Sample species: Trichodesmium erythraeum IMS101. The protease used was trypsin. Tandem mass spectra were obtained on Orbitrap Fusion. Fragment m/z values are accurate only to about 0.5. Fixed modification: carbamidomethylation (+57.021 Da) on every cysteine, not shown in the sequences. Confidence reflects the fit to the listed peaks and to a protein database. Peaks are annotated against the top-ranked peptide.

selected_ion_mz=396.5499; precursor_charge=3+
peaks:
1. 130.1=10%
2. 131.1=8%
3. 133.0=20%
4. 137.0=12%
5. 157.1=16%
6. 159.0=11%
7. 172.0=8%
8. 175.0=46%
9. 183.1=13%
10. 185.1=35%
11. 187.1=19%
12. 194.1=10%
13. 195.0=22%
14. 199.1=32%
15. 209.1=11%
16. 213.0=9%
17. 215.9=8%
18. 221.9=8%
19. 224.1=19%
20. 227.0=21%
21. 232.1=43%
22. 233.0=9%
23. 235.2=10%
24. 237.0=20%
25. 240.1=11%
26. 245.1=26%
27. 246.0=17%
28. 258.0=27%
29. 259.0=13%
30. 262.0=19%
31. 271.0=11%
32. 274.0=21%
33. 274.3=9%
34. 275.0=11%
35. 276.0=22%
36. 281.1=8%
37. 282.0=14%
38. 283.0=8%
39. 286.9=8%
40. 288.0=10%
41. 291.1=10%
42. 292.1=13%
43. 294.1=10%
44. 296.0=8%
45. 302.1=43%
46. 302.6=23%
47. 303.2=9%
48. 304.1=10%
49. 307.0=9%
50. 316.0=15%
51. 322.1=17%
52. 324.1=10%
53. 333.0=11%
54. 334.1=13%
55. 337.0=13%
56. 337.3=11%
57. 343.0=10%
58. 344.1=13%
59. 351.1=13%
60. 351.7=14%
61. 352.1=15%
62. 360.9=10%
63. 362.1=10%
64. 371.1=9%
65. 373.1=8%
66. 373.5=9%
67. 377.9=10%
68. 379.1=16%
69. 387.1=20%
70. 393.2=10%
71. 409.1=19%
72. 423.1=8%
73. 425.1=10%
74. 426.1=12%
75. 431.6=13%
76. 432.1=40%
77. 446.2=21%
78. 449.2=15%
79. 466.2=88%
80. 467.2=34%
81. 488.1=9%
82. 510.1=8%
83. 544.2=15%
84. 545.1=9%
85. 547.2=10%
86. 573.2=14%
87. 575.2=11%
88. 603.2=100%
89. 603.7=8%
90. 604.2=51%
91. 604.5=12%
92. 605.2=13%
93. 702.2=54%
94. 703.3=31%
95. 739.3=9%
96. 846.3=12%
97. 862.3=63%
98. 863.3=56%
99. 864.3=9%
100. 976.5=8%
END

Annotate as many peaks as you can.
y1 175.0 | y3 409.1 | y4 466.2 | y5 603.2 | y5++ 302.1 | y6 702.2 | y6++ 351.7 | y7 862.3 | y7++ 432.1 | y8++ 488.1 | b2 213.0 | y1-H2O 157.1 | y2-NH3 245.1 | y4-NH3 449.2 | a2 185.1 | y4 iso1 467.2 | y6 iso1 703.3

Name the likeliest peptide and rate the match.
VLICVHGFSR, high

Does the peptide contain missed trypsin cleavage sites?
Missed cleavages: none.

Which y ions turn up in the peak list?
y1, y3, y4, y5, y6, y7 and y8.